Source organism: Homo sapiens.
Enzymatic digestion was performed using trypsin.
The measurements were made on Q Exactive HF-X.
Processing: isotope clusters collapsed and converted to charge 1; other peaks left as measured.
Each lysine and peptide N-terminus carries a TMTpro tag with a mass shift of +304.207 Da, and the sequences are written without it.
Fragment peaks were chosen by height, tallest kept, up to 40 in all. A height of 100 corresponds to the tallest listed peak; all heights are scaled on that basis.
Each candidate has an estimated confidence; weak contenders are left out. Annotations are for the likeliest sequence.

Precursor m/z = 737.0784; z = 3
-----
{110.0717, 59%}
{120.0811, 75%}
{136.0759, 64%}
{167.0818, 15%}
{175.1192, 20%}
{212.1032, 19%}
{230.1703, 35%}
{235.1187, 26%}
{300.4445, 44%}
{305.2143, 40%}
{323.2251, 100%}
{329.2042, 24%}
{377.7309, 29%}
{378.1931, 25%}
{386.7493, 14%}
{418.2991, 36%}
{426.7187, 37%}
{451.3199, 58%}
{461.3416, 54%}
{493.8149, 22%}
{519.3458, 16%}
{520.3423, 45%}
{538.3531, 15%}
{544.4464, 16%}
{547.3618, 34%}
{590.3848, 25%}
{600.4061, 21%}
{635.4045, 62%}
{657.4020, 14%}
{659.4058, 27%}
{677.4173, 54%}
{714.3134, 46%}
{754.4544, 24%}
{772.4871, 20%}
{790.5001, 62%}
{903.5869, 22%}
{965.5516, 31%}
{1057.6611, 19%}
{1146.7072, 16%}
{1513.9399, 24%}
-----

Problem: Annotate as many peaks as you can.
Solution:
451.3199 y_1 +K
378.1931 y_3(2+) +HS(+79.97)
426.7187 y_4(2+) +P
519.3458 b_2 +TI
590.3848 b_3 +A
677.4173 b_4 +S
790.5001 b_5 +L
903.5869 b_6 +L
1146.7072 b_9 +TAA
520.3423 y_2-H3PO4
657.4020 y_3-H3PO4
329.2042 y_3-H3PO4(2+)
754.4544 y_4-H3PO4
377.7309 y_4-H3PO4(2+)
965.5516 y_6-H3PO4
659.4058 b_4-H2O
772.4871 b_5-H2O
1057.6611 b_8-H2O
212.1032 int PN
235.1187 int PH
110.0717 imm. H
305.2143 tag ion

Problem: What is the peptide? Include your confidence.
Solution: TIASLLTAAPNPHS(+79.97)K 98%

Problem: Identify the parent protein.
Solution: Synaptopodin 2-like protein (SYNPO2L, Q9H987), residues 279 to 293.